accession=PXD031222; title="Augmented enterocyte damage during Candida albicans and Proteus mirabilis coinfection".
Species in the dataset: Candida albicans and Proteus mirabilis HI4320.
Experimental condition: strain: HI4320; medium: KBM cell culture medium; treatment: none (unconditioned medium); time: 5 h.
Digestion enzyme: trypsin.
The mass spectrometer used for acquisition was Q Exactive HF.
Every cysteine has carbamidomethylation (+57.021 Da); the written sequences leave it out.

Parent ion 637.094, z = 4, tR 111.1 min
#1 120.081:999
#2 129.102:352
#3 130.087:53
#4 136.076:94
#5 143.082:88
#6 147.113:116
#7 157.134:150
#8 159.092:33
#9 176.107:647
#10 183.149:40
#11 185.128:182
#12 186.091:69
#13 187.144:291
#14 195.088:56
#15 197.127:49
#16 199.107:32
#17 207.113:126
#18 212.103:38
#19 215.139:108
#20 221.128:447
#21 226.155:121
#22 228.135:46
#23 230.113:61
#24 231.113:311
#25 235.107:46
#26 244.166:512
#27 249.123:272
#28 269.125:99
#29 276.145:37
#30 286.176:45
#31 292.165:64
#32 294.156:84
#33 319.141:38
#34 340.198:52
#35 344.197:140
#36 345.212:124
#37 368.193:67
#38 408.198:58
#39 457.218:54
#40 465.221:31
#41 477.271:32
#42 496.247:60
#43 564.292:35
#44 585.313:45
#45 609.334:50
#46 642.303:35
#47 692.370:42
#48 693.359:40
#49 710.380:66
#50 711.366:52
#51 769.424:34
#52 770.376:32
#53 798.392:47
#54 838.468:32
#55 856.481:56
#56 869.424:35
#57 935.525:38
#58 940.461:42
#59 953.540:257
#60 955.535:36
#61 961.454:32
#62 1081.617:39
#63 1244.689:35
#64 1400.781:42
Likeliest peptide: FTIAASFGNVHGVYKPGNVQLTPK (prob. 0.90)
Modifications: none; Monoisotopic mass: 2544.3489 Da; Bonds covered: 10 of 23; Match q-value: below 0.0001; Organism: Proteus mirabilis; Measured neutral mass: 2544.347 Da
Interpreted peaks:
y(1)	147.113
y(2)	244.166
y(3)	345.212
y(8)	856.481
y(9)	953.540
y(9)++	477.271
y(10)	1081.617
y(11)	1244.689
y(13)	1400.781
y(14)++	769.424
b(2)	249.123
y(1)-H2O	129.102
y(1)-NH3	130.087
y(2)-H2O	226.155
y(8)-H2O	838.468
y(9)-H2O	935.525
b(2)-H2O	231.113
b(3)-H2O	344.197
b(11)-H2O++	564.292
a(2)	221.128
int AA	143.082
int IA-CO	157.134
int IA	185.128
int TI-CO	187.144
int HG	195.088
int TI-H2O	197.127
int TP	199.107
int SF-CO	207.113
int AAS-H2O	212.103
int TI	215.139
int VQ	228.135
int AAS	230.113
int SF	235.107
int PGN	269.125
int TIA	286.176
int YK	292.165
int VHG	294.156
int FGN	319.141
int PGNV	368.193
int GNVH	408.198
int HGVY	457.218
int PGNVQ	496.247
int PGNVQL	609.334
imm(F)	120.081
imm(Y)	136.076